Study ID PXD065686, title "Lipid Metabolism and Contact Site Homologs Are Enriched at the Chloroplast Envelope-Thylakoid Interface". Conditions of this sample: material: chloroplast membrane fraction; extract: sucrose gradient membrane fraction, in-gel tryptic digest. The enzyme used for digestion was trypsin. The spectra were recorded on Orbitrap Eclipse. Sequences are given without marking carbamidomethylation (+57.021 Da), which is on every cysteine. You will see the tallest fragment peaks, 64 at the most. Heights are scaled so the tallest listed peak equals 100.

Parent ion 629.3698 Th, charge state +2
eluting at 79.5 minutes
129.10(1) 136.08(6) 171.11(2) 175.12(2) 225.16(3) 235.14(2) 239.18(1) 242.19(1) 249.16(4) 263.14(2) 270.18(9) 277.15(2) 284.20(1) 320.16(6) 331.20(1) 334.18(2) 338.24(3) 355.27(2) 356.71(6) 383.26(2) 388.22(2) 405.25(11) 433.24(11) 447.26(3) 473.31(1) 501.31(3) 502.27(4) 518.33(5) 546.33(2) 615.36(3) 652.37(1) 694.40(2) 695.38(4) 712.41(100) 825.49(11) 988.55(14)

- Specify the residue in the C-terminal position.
  R (arginine).

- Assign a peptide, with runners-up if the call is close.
  LGVYIPLGGVNR
Match probability: 99%
Other candidates: none in contention

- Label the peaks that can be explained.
  imm(Y) 136.08
b2 171.11
y1 175.12
int. VY-CO 235.14
a3 242.19
int. YI-CO 249.16
int. VY 263.14
b3 270.18
int. YI 277.15
int. GVY 320.16
y7++ 356.71
a4 405.25
b4 433.24
y5 502.27
a5 518.33
b5 546.33
y6 615.36
y7-NH3 695.38
y7 712.41
y8 825.49
y9 988.55

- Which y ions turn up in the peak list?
  y1, y5, y6, y7, y8 and y9.

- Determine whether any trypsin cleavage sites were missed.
  Missed cleavages: none.

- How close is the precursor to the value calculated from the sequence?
  The error is +0.7 ppm, given a calculated m/z of 629.3693.